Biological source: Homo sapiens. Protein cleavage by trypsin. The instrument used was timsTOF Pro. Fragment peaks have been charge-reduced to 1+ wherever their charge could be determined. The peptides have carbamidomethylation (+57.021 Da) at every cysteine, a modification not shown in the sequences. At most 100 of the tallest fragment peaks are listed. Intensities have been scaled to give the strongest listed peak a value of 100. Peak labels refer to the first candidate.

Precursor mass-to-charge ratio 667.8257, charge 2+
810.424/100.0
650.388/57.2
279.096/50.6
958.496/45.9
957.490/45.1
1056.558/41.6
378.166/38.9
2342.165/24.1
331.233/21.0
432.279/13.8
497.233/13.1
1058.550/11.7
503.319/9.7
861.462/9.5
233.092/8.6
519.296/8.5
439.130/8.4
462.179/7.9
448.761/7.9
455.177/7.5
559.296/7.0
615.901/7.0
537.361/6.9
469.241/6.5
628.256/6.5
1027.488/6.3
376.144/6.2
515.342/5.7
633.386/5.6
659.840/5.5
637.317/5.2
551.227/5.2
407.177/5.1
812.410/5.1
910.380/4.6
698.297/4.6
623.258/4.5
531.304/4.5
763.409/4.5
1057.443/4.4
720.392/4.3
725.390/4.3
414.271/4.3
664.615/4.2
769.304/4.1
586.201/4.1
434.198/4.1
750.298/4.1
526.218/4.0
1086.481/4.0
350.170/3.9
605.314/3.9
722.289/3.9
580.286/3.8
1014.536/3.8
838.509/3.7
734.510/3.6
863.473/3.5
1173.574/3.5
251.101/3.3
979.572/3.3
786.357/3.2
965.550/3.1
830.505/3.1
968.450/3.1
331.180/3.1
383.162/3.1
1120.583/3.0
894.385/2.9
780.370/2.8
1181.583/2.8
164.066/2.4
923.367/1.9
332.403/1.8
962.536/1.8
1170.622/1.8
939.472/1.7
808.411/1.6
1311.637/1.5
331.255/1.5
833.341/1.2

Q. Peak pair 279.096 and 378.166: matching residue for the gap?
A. The residue matching the gap of 99.070 is valine (V), residue mass 99.068.

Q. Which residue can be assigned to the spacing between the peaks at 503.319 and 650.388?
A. The separation is 147.069, consistent with phenylalanine (F) at residue mass 147.068.

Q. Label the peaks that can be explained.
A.
y3: 331.233
y4: 432.279
y5: 503.319
y6: 650.388
y7: 810.424
y8: 957.490
y9: 1056.558
b2: 279.096
b3: 378.166
y4-H2O: 414.271
y8-H2O: 939.472
b9-H2O: 1057.443
a2: 251.101
a3: 350.170
internal-VFC: 407.177
internal-FCF: 455.177
y8 isotope: 958.496

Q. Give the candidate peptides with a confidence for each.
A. YDVFCFATALK (high)

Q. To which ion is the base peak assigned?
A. The peak at m/z 810.424 belongs to y7, i.e. the last 7 residues (CFATALK), charge 1+.

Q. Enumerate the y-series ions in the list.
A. y3, y4, y5, y6, y7, y8 and y9.

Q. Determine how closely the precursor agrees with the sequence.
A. With a calculated m/z of 667.8261, the error comes to -0.6 ppm.

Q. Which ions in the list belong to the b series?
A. b2 and b3.